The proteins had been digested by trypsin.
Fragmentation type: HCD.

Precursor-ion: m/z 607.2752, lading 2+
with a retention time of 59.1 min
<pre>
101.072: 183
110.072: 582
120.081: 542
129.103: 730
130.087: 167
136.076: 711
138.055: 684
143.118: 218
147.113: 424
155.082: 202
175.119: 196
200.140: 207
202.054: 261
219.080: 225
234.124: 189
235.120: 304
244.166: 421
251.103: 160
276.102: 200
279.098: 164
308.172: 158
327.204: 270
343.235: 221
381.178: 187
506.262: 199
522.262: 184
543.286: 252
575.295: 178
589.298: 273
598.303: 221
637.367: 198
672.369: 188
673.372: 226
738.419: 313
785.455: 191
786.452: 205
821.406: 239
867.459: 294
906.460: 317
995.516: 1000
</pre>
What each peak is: 129.103 (y1-H2O+); 130.087 (y1-NH3+); 136.076 (Imm-Y); 147.113 (y1+); 251.103 (a2+); 279.098 (b2+); 821.406 (y7+)
Possible peptides:
1. YDNPVAEDYK: probable, 90%
Explained intensity: 21%; Backbone bonds with an ion: 3 of 9